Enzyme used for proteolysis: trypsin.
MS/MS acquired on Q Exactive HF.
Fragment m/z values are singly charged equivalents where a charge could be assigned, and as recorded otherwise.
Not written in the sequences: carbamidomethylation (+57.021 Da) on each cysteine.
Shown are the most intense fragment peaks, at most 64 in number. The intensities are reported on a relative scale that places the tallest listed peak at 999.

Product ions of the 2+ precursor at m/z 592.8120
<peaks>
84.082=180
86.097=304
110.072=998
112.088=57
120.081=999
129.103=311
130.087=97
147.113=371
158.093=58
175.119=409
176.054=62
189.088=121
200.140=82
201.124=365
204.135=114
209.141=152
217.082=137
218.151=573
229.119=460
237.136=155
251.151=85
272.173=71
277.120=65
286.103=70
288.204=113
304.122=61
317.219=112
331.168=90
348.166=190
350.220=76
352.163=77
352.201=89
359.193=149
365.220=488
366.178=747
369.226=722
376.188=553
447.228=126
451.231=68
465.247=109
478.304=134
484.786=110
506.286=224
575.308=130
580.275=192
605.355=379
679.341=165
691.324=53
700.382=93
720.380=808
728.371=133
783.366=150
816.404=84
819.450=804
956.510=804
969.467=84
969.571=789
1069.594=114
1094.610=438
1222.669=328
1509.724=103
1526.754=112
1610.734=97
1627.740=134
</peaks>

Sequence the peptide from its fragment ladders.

For precursor m/z 592.8120 and charge 2+: neutral mass 1183.609 Da.

y series, read from the C-terminus, starting from water plus a proton (19.018):
y1 175.119: +156.101 = R
y2 272.173: +97.054 = P
y3 369.226: +97.053 = P
y4 506.286: +137.060 = H
y5 605.355: +99.069 = V
y6 720.380: +115.025 = D
y7 819.450: +99.070 = V
y8 956.510: +137.060 = H
y9 1069.594: +113.084 = L/I
From the final y ion to the full peptide (MH+): 115.02 = D

Starting from a proton (1.007), the b series reads from the N-terminus:
b2 229.119: +228.112 = a mass that would fit D + L/I, or E + V, or M + P
b3 366.178: +137.059 = H
b4 465.247: +99.069 = V
b5 580.275: +115.028 = D
b6 679.341: +99.066 = V
b7 816.404: +137.063 = H
End of the b ladder to MH+ - H2O: 350.20 = an unread stretch

The peptide comes out as DLHVDVHPPR, calculated mass 1183.610 Da. Telling L from I takes more than these masses.

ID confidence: 0.99
Fragment annotation: 175.119 (y1), 272.173 (y2), 369.226 (y3), 506.286 (y4), 605.355 (y5), 720.380 (y6), 819.450 (y7), 956.510 (y8), 1069.594 (y9), 229.119 (b2), 366.178 (b3), 465.247 (b4), 580.275 (b5), 679.341 (b6), 816.404 (b7), 158.093 (y1-NH3), 352.201 (y3-NH3), 348.166 (b3-H2O), 331.168 (b6-H2O++), 201.124 (a2), 209.141 (int HV-CO), 237.136 (int HV), 251.151 (int LH), 350.220 (int LHV), 352.163 (int HVD), 451.231 (int HVDV), 86.097 (imm(L/I)), 110.072 (imm(H)), 112.088 (imm(R-NH3))